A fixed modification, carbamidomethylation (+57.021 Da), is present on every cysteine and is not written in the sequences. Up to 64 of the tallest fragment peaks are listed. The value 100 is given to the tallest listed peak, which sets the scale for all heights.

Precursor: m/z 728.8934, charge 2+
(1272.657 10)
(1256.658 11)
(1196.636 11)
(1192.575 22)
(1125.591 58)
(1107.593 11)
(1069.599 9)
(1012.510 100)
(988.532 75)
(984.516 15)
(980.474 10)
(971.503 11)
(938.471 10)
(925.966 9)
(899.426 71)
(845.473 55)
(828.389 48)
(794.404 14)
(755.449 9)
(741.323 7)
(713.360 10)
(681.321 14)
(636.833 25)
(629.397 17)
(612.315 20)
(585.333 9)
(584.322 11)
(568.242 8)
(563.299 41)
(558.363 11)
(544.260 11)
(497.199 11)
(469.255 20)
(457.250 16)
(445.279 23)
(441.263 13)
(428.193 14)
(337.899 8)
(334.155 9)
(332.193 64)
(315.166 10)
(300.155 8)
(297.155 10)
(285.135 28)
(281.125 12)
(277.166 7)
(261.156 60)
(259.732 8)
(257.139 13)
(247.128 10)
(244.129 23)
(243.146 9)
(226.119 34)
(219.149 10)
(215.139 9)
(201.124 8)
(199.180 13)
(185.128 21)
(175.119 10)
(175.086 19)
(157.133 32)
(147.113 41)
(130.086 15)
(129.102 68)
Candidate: AIFHE[Methyl]TDALIANK
Match confidence: 90%
Other candidates: none
Monoisotopic mass: 1455.7722 Da
Mass error: +0.0 ppm
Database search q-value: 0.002
Species: Flavobacterium johnsoniae
Neutral mass: 1455.772 Da
Residues whose order the peaks leave open: A1-I2
What each peak is: {"y1-H2O": 129.102, "y1-NH3": 130.086, "y1": 147.113, "a2": 157.133, "b2": 185.128, "y2-H2O": 243.146, "y2-NH3": 244.129, "int FH-CO": 257.139, "y2": 261.156, "int HE[Methyl]": 281.125, "int FH": 285.135, "int DAL": 300.155, "y3-NH3": 315.166, "b3": 332.193, "int FHE[Methyl]": 428.193, "a4": 441.263, "y4": 445.279, "b4": 469.255, "int HE[Methyl]TD": 497.199, "y5": 558.363, "b10 2+": 563.299, "a5": 584.322, "b5": 612.315, "y6": 629.397, "y11 2+": 636.833, "b6": 713.360, "b7": 828.389, "y8": 845.473, "b8": 899.426, "y9-NH3": 971.503, "a9": 984.516, "y9": 988.532, "b9": 1012.510, "b10-H2O": 1107.593, "b10": 1125.591, "b11": 1196.636, "y11": 1272.657}

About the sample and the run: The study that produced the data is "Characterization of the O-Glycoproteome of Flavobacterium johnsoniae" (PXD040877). The sample material stems from Flavobacterium johnsoniae UW101. Sample conditions: strain: UW101; extract: SDS-PAGE gel bands, trypsin digest. For digestion, trypsin was used. The mass spectrometer was Orbitrap Fusion Lumos.